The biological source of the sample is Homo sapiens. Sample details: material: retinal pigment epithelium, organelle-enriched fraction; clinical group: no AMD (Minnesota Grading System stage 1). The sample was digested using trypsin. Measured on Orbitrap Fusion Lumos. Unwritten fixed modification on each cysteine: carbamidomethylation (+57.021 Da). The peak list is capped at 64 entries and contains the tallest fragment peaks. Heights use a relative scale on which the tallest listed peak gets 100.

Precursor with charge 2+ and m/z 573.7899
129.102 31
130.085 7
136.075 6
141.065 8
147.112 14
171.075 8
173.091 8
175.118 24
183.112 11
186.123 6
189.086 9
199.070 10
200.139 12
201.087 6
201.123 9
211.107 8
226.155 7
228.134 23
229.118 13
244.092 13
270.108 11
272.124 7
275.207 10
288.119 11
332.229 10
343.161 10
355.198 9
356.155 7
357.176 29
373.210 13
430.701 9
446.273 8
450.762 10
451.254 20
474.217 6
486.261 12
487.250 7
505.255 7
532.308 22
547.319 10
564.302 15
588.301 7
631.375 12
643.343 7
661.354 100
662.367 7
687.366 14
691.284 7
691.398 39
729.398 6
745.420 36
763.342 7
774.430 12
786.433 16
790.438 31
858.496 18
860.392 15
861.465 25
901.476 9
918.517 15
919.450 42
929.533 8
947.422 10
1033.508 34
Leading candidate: INEENTAISR (0.99)
PTMs: none; Chemical formula: C46H79N15O19; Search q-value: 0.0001; Measured neutral mass: 1145.565 Da
Explained peaks:
175.118 y1
446.273 y4
547.319 y5
661.354 y6
919.450 y8
228.134 b2
357.176 b3
643.343 y6-H2O
211.107 b2-NH3
200.139 a2
373.210 internal TAIS